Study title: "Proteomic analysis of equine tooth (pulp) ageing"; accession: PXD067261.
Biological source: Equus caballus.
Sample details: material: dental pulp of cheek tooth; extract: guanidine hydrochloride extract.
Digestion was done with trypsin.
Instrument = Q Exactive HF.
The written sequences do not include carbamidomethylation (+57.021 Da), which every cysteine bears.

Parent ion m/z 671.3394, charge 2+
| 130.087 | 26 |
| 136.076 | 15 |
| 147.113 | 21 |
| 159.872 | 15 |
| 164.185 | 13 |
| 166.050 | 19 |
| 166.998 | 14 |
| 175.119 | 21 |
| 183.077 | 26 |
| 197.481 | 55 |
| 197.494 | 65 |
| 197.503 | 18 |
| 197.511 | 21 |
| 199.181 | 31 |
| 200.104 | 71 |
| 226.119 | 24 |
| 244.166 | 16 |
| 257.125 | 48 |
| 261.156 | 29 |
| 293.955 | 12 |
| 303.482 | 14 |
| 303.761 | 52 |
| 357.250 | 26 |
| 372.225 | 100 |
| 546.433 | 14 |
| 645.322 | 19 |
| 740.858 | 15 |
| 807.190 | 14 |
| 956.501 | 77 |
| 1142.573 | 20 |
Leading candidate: AQGEPTLGQESPK (almost certain, 99%)
Modified residues: none
Monoisotopic mass: 1340.6572 Da
Error: +5.2 ppm
Explained intensity: 36%
Bond coverage: 6 of 12
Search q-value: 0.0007
Species: Equus caballus
Order not fixed by the main ion series: A1-Q2, P5-L7, G8-S11
Peak annotations: 956.501 is y9, 200.104 is b2, 257.125 is b3, 130.087 is y1-NH3, 183.077 is b2-NH3, 147.113 is y1, 1142.573 is y11, 645.322 is y6, 244.166 is y2